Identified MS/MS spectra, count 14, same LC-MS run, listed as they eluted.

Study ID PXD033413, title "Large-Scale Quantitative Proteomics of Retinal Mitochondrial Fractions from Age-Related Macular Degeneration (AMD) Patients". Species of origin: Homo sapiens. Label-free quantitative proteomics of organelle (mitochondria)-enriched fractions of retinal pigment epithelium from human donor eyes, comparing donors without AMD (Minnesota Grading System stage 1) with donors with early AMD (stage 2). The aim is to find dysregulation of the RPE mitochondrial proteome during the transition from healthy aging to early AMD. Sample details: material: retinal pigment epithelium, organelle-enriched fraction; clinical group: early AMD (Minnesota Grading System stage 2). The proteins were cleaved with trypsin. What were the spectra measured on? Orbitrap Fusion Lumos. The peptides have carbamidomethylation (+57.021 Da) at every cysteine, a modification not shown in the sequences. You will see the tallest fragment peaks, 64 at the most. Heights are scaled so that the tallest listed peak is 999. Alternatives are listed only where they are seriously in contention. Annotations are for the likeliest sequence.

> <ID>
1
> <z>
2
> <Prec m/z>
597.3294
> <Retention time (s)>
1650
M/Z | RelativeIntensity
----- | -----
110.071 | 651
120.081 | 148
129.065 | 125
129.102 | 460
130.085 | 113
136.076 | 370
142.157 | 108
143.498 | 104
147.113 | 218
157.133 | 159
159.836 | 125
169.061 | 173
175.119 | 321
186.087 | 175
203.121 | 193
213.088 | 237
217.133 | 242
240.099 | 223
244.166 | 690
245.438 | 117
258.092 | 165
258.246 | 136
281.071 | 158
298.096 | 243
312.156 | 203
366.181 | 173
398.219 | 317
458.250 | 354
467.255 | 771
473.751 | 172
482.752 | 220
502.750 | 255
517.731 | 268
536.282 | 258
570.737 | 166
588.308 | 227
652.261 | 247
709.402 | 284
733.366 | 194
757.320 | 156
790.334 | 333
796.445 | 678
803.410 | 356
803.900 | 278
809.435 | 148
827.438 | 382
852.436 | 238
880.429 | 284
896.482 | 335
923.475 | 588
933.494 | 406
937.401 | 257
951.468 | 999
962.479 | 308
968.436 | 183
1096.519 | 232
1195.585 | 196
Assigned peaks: 175.119 y1 | 796.445 y7 | 933.494 y8 | 467.255 y8^2 | 398.219 b3 | 458.250 y8-H2O^2 | 110.071 imm. H | 120.081 imm. F
Potential peptides:
- FLHSQGLVHR, strong, 90%
Protein match: Dual serine/threonine and tyrosine protein kinase (DSTYK, Q6XUX3)
Organism: Homo sapiens
Stretches of unproven order: F1-L2, S4-H9

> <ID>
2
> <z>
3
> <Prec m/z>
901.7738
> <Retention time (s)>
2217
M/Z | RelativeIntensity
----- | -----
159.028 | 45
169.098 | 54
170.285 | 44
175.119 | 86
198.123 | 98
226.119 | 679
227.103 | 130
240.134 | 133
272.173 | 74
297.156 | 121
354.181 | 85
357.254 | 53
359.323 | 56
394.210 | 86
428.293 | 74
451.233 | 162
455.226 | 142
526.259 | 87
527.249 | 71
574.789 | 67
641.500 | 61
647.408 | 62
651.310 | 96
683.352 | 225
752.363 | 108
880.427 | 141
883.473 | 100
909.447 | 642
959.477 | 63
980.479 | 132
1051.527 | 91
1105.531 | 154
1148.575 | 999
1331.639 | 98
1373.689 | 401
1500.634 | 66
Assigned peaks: 175.119 y1 | 272.173 y2 | 683.352 y6 | 909.447 y8 | 455.226 y8^2 | 980.479 y9 | 1051.527 y10 | 526.259 y10^2 | 1148.575 y11 | 574.789 y11^2 | 1373.689 y13 | 226.119 b3 | 651.310 b7 | 752.363 b8 | 880.427 b9 | 1105.531 b11 | 198.123 a3 | 169.098 int AP | 227.103 int PE | 240.134 int PAA | 297.156 int PAQ | 354.181 int QPQ | 394.210 int PQPA | 451.233 int QPQP
Potential peptides:
- GAPEPAQTQPQPQPQPAAPEGPEQPR, very strong, 99%
Protein match: Protein MMP24OS (MMP24OS, A0A0U1RRL7)
Organism: Homo sapiens
Stretches of unproven order: G1-P3, E4-Q7, P10-Q11, P12-Q13, P14-Q15, P19-E20, G21-Q24

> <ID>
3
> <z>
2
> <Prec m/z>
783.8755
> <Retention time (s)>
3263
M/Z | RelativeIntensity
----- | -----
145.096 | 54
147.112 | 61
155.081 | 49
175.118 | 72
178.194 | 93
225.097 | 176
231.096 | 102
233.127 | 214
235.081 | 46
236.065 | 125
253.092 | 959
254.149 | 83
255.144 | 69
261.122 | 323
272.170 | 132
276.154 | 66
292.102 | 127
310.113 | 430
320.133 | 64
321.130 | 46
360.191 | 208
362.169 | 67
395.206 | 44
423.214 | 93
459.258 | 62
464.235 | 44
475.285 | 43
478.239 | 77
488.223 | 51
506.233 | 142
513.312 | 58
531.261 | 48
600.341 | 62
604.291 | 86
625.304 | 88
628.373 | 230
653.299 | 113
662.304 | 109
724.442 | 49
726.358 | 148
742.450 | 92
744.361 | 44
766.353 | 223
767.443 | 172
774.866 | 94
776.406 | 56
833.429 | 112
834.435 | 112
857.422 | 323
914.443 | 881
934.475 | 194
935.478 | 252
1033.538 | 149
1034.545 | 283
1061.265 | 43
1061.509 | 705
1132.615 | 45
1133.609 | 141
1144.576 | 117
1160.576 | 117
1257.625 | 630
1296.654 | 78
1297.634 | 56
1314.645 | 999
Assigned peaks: 175.118 y1 | 272.170 y2 | 513.312 y4 | 600.341 y5 | 857.422 y7 | 914.443 y8 | 1061.509 y9 | 531.261 y9^2 | 1160.576 y10 | 1257.625 y11 | 1314.645 y12 | 726.358 y13^2 | 253.092 b2 | 310.113 b3 | 506.233 b5 | 653.299 b6 | 255.144 y2-NH3 | 1296.654 y12-H2O | 1297.634 y12-NH3 | 235.081 b2-H2O | 292.102 b3-H2O | 488.223 b5-H2O | 225.097 a2 | 478.239 a5 | 625.304 a6 | 774.866 prec-H2O^2 | 155.081 int GP | 254.149 int GPV
Potential peptides:
- DHGPVFGPCSQLPR, very strong, 99%
Protein match: Retinaldehyde-binding protein 1 (RLBP1, P12271)
Organism: Homo sapiens
Stretches of unproven order: P8-C9, Q11-L12
Looks chimeric with: TAPYVVTGSVDQTVK/2 at m/z 782.91, with 147.112 y1 | 475.285 y4 | 776.406 y7 | 833.429 y8 | 934.475 y9 | 1033.538 y10 | 1132.615 y11

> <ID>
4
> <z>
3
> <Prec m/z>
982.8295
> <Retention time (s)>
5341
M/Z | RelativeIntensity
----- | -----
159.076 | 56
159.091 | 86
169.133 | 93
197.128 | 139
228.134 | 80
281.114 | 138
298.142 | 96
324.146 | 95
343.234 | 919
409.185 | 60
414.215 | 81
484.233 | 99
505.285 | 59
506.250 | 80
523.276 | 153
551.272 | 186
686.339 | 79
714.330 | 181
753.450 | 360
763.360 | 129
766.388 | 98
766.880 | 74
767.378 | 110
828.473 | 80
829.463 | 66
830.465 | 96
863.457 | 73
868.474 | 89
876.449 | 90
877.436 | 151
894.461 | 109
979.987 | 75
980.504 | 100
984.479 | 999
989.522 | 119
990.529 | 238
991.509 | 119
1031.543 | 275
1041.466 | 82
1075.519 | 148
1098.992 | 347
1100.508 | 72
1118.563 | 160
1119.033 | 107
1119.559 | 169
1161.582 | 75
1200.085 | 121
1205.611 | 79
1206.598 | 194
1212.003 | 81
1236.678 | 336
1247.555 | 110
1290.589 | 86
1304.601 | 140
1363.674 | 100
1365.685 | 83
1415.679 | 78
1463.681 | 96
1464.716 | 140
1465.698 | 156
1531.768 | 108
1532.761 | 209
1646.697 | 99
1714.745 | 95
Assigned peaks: 863.457 y8 | 1031.543 y10 | 1118.563 y11 | 1205.611 y12 | 1363.674 y14 | 1531.768 y16 | 766.388 y16^2 | 763.360 b7 | 876.449 b8 | 989.522 b9 | 551.272 y11-NH3^2 | 1119.559 y11 M+1
Potential peptides:
- SFGDKDLILPNGGTPAGTSSPASSSSLLNR, strong, 90%
Protein match: Sorting nexin-30 (SNX30, Q5VWJ9)
Organism: Homo sapiens
Stretches of unproven order: S1-L7, P10-T14, P15-A16, G17-T18, P21-A22, S23-R30

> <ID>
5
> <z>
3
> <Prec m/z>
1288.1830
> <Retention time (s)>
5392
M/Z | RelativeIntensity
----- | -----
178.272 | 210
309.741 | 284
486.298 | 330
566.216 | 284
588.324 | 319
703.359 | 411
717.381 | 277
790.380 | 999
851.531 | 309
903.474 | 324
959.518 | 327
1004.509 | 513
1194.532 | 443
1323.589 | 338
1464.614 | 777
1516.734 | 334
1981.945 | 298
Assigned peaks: 588.324 y4 | 703.359 y5 | 790.380 y6 | 903.474 y7 | 1004.509 y8 | 1464.614 y12 | 1194.532 b11 | 1323.589 b12
Potential peptides:
- TVAQQHDEDGIEEEDDDDDEIDDDDTISDWNLR, strong, 90%
Protein match: Transportin-1 (TNPO1, Q92973)
Organism: Homo sapiens
Stretches of unproven order: T1-I11, E13-I21, W30-R33

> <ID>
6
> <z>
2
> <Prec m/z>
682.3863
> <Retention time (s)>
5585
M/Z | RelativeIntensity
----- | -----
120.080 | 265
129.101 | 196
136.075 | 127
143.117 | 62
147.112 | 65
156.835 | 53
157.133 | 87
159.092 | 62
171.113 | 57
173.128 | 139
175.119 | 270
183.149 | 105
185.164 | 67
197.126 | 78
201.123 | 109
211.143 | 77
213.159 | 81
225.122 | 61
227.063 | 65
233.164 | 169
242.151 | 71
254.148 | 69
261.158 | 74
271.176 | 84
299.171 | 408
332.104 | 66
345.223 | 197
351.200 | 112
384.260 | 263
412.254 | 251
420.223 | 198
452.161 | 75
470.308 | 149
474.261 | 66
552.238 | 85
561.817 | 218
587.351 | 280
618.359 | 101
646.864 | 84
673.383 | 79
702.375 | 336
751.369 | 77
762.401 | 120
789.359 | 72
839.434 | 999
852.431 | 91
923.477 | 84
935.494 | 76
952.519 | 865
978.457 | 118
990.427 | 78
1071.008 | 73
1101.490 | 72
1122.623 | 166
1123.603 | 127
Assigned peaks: 175.119 y1 | 345.223 y3 | 474.261 y4 | 587.351 y5 | 702.375 y6 | 839.434 y7 | 420.223 y7^2 | 952.519 y8 | 1122.623 y10 | 561.817 y10^2 | 618.359 y11^2 | 646.864 y12^2 | 242.151 b3 | 299.171 b4 | 412.254 b5 | 271.176 y2-NH3 | 935.494 y8-NH3 | 384.260 a5 | 673.383 prec-H2O^2 | 143.117 int GL-CO | 171.113 int GL
Potential peptides:
- AGLGILHDIEGIR, very strong, 99%
Protein match: tRNA N6-adenosine threonylcarbamoyltransferase, mitochondrial (OSGEPL1, Q9H4B0)
Organism: Homo sapiens
Stretches of unproven order: G11-I12

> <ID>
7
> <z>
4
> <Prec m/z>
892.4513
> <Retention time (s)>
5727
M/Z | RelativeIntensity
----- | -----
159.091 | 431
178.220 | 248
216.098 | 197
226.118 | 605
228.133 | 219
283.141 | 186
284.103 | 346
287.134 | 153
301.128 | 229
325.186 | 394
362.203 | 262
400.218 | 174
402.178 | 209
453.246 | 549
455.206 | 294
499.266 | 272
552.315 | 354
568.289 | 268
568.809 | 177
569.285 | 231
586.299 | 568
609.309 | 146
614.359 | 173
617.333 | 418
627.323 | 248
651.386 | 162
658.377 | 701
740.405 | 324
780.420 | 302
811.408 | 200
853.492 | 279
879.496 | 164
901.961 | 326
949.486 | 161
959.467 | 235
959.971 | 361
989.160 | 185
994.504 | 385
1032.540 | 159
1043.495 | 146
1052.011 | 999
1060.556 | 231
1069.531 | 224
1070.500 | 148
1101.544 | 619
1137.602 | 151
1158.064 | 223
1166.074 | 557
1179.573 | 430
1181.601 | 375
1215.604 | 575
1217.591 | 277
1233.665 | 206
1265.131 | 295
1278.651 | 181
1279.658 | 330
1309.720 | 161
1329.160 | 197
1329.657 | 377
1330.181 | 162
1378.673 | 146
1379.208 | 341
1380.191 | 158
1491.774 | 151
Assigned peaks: 362.203 y4 | 499.266 y5 | 627.323 y6 | 740.405 y7 | 853.492 y8 | 1309.720 y12 | 901.961 y17^2 | 959.467 y18^2 | 1052.011 y20^2 | 1101.544 y21^2 | 1166.074 y22^2 | 1215.604 y23^2 | 1265.131 y24^2 | 1329.160 y25^2 | 994.504 y28^3 | 301.128 b2 | 402.178 b3 | 586.299 b5 | 811.408 b7 | 1137.602 b10 | 609.309 y6-H2O | 1043.495 y20-NH3^2 | 284.103 b2-NH3 | 455.206 b4-H2O | 568.289 b5-H2O | 216.098 int NT | 226.118 int PQ | 228.133 int QV | 287.134 int NTA | 325.186 int PQV | 400.218 int NTAL | 453.246 int PQVQ | 552.315 int PQVQV | 651.386 int PQVQVV | 159.091 imm. W | 959.971 y18^2 M+1 | 1329.657 y25^2 M+1
Potential peptides:
- WNTALPQVQVVEVGQDGGTYDKDNVLIQHSGAK, very strong, 99%
Protein match: Rho guanine nucleotide exchange factor 10-like protein (ARHGEF10L, Q9HCE6)
Organism: Homo sapiens
Stretches of unproven order: W1-N2, A4-L5, P6-Q7, G14-Q15, G17-D21, K22-V25, S30-K33

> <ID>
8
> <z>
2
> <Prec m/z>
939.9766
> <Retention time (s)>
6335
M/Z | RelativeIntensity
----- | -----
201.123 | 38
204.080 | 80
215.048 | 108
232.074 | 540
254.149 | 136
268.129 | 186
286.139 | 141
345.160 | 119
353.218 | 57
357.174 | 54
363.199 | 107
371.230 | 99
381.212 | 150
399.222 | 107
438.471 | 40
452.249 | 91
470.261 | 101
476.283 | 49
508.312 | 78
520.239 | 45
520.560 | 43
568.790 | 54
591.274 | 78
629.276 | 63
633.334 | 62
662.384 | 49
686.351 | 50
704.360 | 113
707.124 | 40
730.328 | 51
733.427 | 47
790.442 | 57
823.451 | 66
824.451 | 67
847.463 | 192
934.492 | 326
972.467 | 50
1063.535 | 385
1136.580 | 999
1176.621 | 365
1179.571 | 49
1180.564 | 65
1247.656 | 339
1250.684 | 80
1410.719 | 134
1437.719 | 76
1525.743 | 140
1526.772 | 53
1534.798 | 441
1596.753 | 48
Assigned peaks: 508.312 y4 | 823.451 y7 | 1136.580 y10 | 568.790 y10^2 | 1437.719 y13 | 1534.798 y14 | 824.451 y15^2 | 232.074 b2 | 345.160 b3 | 204.080 a2 | 268.129 int PST-H2O | 286.139 int PST | 399.222 int IPST | 629.276 int PTDSEV
Potential peptides:
- ACIPSTIPTDSEVTFLK, strong, 90%
Protein match: Myotubularin-related protein 13 (SBF2, Q86WG5)
Organism: Homo sapiens
Stretches of unproven order: A1-C2, S5-I7, P8-D10, S11-V13, T14-K17

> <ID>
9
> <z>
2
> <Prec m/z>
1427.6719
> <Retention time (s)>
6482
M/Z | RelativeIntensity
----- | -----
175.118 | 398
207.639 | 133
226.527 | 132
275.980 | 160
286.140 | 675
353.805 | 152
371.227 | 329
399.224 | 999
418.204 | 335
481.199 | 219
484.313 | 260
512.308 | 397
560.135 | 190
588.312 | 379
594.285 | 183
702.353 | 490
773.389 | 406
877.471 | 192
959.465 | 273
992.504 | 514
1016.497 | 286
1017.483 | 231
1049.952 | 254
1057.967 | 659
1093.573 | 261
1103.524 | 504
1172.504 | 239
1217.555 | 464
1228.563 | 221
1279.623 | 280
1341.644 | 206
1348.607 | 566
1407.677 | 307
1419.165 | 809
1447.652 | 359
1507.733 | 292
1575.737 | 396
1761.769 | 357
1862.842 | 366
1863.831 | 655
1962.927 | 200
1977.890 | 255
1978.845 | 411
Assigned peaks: 175.118 y1 | 418.204 y3 | 588.312 y5 | 702.353 y6 | 773.389 y7 | 959.465 y8 | 1016.497 y9 | 1103.524 y10 | 1217.555 y11 | 1348.607 y12 | 1447.652 y13 | 1575.737 y14 | 1761.769 y16 | 1862.842 y17 | 1977.890 y18 | 1057.967 y19^2 | 1228.563 y22^2 | 1341.644 y24^2 | 286.140 b3 | 399.224 b4 | 512.308 b5 | 877.471 b8 | 992.504 b9 | 1279.623 b12 | 1407.677 b13 | 371.227 a4 | 484.313 a5 | 1419.165 prec-NH3^2 | 1863.831 y17 M+1
Potential peptides:
- GDLIILDHDTGEQVMNSGWANGINER, very strong, 99%
Protein match: Unconventional myosin-VIIa (MYO7A, Q13402)
Organism: Homo sapiens
Stretches of unproven order: G1-D2, L6-D7, G11-E12, G22-I23, N24-E25

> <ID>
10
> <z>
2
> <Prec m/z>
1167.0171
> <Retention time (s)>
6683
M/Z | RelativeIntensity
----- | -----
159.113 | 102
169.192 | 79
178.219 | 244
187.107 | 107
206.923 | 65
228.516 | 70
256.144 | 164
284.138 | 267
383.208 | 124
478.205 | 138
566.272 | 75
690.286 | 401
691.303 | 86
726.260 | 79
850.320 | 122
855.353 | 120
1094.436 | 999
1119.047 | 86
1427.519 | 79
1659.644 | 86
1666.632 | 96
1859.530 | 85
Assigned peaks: 478.205 y4 | 690.286 y6 | 850.320 y7 | 1094.436 y9 | 187.107 b2 | 159.113 a2 | 256.144 int PW-CO | 284.138 int PW | 383.208 int VPW
Potential peptides:
- SVVPWVNDQDVPFCPDCGNK, strong, 90%
Protein match: Rabenosyn-5 (RBSN, Q9H1K0)
Organism: Homo sapiens
Stretches of unproven order: S1-V2, V3-V11, P12-F13, P15-D16, C17-K20

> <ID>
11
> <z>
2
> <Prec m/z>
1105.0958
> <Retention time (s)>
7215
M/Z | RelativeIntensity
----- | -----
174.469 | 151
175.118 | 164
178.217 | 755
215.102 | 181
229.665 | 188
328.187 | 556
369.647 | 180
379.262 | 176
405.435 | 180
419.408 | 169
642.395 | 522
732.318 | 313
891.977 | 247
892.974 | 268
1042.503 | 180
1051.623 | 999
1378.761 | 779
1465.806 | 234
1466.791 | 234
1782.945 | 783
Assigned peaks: 175.118 y1 | 642.395 y6 | 1051.623 y10 | 1378.761 y13 | 1465.806 y14 | 1782.945 y17 | 891.977 y17^2 | 215.102 b2 | 328.187 b3
Potential peptides:
- VDLVPGYSPTEPNVVPVSALR, strong, 90%
Protein match: Putative GTP-binding protein 6 (GTPBP6, O43824)
Organism: Homo sapiens
Stretches of unproven order: V1-D2, P5-Y7, P9-E11, P12-V15, P16-L20

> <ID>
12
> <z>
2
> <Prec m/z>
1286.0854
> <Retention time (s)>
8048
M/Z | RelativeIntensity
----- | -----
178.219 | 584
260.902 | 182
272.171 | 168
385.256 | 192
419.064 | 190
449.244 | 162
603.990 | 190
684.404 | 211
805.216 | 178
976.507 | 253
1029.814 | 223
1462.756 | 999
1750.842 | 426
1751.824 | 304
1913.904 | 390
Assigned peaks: 272.171 y2 | 385.256 y3 | 684.404 y6 | 976.507 y8 | 1462.756 y12 | 1750.842 y14 | 1913.904 y15
Potential peptides:
- EEDGQVYCQPEFLYEGLELPR, strong, 90%
Protein match: Beta,beta-carotene 15,15'-dioxygenase (BCO1, Q9HAY6)
Organism: Homo sapiens
Stretches of unproven order: E1-V6, C8-Q9, P10-L13, Y14-E15, G16-E18, P20-R21

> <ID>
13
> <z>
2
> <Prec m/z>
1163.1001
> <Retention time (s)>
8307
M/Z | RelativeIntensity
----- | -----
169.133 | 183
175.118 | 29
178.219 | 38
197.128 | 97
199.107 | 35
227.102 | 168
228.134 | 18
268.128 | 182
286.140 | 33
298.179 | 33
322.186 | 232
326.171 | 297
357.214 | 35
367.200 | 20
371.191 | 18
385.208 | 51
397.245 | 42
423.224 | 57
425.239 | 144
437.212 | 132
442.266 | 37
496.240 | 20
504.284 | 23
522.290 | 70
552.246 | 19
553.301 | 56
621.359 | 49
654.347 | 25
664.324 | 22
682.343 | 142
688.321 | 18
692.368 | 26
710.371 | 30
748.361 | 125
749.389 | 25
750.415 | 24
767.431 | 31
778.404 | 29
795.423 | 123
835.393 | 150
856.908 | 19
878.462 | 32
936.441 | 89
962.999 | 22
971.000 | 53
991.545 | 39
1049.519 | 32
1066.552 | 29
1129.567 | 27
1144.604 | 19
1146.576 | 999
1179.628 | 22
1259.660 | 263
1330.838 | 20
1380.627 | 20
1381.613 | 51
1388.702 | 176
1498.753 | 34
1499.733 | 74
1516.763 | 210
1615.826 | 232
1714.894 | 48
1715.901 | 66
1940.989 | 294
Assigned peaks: 175.118 y1 | 322.186 y2 | 437.212 y3 | 552.246 y4 | 748.361 y6 | 835.393 y7 | 936.441 y8 | 1049.519 y9 | 1146.576 y10 | 1259.660 y11 | 1388.702 y12 | 1516.763 y13 | 1615.826 y14 | 1714.894 y15 | 1940.989 y17 | 971.000 y17^2 | 286.140 b3 | 385.208 b4 | 710.371 b7 | 1179.628 b11 | 1498.753 y13-H2O | 1499.733 y13-NH3 | 268.128 b3-H2O | 367.200 b4-H2O | 357.214 a4 | 169.133 int PV-CO | 197.128 int PV | 199.107 int TP | 227.102 int PE | 228.134 int VQ | 326.171 int VPE | 371.191 int QEL | 423.224 int PVPE | 425.239 int VPEV | 522.290 int PVPEV | 553.301 int PEVVQ | 621.359 int PVPEVV | 682.343 int PEVVQE | 1715.901 y15 M+1
Potential peptides:
- STPVPEVVQELPLTSPVDDFR, very strong, 99%
Protein match: Occludin (OCLN, Q16625)
Organism: Homo sapiens
Stretches of unproven order: S1-P3, P5-E6, P16-V17

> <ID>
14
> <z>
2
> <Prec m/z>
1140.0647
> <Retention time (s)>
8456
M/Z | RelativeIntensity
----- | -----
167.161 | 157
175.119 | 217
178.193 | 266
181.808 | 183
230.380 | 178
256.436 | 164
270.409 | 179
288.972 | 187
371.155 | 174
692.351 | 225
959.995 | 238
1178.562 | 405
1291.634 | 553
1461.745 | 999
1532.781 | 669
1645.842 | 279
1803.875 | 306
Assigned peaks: 175.119 y1 | 692.351 y6 | 1178.562 y10 | 1291.634 y11 | 1461.745 y13 | 1532.781 y14 | 1645.842 y15
Potential peptides:
- SSEATSALAGLLEEEVLSTTDR, strong, 90%
Protein match: WD repeat-containing protein 35 (WDR35, Q9P2L0)
Organism: Homo sapiens
Stretches of unproven order: S1-A7, G10-L11, E13-V16, L17-D21